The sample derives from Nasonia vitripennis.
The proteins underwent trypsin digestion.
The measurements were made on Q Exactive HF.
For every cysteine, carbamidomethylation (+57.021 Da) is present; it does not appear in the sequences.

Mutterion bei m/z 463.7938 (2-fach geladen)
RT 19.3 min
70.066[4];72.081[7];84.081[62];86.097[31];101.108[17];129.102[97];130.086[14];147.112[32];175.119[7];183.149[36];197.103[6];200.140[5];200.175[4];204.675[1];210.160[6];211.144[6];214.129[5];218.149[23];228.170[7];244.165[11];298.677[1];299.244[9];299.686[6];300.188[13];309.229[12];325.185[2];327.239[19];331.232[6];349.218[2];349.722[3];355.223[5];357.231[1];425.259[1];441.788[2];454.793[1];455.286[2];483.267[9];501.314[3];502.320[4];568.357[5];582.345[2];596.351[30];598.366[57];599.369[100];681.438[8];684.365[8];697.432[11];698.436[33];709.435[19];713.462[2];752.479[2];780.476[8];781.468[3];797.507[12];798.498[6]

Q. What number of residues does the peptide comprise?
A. Length: 9 residues.

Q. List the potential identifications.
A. GRPTAILAK
Confidence: 0.99
Also possible: none close

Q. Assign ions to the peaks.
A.
70.066 → imm P
84.081 → imm K-NH3
86.097 → imm L/I
101.108 → imm K
129.102 → y1-H2O
130.086 → y1-NH3
147.112 → y1
197.103 → b2-NH3
200.140 → y2-H2O
214.129 → b2
218.149 → y2
298.677 → b6++
300.188 → y6-NH3++
331.232 → y3
355.223 → b7++
357.231 → y7++
483.267 → b5
568.357 → a6
596.351 → b6
681.438 → a7
709.435 → b7
713.462 → y7
752.479 → a8
780.476 → b8
Probably mixed in: KVVPGAVVR (2+), giving y1 175.119, b2 228.170, b3 327.239, y5 501.314, y6 598.366, y7 697.432